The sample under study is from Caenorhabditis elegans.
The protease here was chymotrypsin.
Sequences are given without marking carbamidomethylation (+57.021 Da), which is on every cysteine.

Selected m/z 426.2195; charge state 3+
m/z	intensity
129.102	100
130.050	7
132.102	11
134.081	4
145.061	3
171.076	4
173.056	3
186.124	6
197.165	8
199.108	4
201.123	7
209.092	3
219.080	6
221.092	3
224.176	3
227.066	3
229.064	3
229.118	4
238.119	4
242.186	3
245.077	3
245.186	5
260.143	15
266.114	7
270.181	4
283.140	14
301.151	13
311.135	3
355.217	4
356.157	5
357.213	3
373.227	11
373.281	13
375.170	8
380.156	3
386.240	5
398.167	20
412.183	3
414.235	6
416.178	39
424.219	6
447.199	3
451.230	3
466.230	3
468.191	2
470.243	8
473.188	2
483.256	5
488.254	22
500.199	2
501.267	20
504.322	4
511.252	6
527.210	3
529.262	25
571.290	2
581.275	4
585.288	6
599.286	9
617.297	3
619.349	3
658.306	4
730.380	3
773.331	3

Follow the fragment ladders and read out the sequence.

Precursor m/z = 426.2195, charge = 3+, neutral mass = 1275.637 Da.

The y-ion series, read from the C-terminus, with a start of 19.018 (water plus a proton):
y1 132.102: +113.084 = L/I
y2 245.186: +113.084 = L/I
y3 373.281: +128.095 = K
y4 504.322: +131.041 = M
y5 619.349: +115.027 = D
The last y ion falls 657.29 short of MH+, which corresponds to an unresolved gap

The b ions, taken from the N-terminus, build up from a proton (1.007):
b2 173.056: +172.049 = maybe D + G; order not shown
b3 301.151: +128.095 = K
b4 416.178: +115.027 = D
b5 529.262: +113.084 = L/I
b6 658.306: +129.044 = E
b7 773.331: +115.025 = D

Partial sequence: (172.049 Da)KDLEDMKLL. Each L may be isoleucine.

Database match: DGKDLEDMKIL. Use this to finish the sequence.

DG weighs 172.048, for the gap of 172.049.
The whole peptide comes to 1275.638 Da, against 1275.637 measured.

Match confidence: 99%
Ion assignments: 132.102 (y1), 145.061 (a2), 173.056 (b2), 245.186 (y2), 283.140 (b3-H2O), 301.151 (b3), 357.213 (internal KDL), 373.227 (internal MKI), 373.281 (y3), 375.170 (internal DMK), 398.167 (b4-H2O), 414.235 (internal GKDL), 416.178 (b4), 473.188 (internal DLED), 488.254 (internal DMKI), 501.267 (a5), 504.322 (y4), 511.252 (b5-H2O), 529.262 (b5), 619.349 (y5), 658.306 (b6), 730.380 (y6-H2O), 773.331 (b7)